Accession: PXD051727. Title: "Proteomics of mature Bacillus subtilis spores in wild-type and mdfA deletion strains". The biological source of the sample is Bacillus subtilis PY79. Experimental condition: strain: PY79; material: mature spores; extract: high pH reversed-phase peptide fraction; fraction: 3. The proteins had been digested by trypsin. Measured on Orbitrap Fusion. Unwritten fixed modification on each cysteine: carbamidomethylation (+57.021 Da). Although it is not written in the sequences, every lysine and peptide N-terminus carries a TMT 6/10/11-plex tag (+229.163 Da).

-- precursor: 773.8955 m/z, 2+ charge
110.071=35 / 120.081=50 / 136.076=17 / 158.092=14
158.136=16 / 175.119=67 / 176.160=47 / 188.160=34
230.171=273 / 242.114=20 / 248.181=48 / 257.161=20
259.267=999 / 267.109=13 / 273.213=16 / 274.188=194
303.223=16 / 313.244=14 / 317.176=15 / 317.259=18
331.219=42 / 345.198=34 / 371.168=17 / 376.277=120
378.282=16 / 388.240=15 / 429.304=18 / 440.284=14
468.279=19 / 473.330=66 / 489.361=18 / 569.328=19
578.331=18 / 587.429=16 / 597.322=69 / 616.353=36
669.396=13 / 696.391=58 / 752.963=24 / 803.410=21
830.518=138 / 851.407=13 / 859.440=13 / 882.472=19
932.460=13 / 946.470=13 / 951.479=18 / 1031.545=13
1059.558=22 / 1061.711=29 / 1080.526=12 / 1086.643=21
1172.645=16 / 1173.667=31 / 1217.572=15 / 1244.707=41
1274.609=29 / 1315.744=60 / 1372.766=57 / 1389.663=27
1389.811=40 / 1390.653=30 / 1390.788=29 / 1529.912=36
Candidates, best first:
1. THEVWFEDVR [high, 99%]
Mods: only the fixed ones; Formula: C68[13C]4H104N17[15N]O20; Precursor error: -0.9 ppm; Share of listed intensity explained: 28%; Species: Bacillus subtilis; Measured neutral mass: 1545.776 Da; Order not shown by the fragments: F6-D8
Marked peaks: 175.119 is y1+, 274.188 is y2+, 851.407 is y6+, 331.219 is b1+, 468.279 is b2+, 597.322 is b3+, 696.391 is b4+, 882.472 is b5+, 158.092 is y1-NH3+, 257.161 is y2-NH3+, 932.460 is y7-H2O+, 303.223 is a1+, 440.284 is a2+, 569.328 is a3+, 110.071 is H immonium, 120.081 is F immonium, 230.171 is intact tag
Probably mixed in: ASIDNESIIK (2+, m/z 774.46): 376.277 is y1+, 388.240 is b2+, 489.361 is y2+, 616.353 is b4+, 859.440 is b6+, 946.470 is b7+, 1059.558 is b8+, 1172.645 is b9+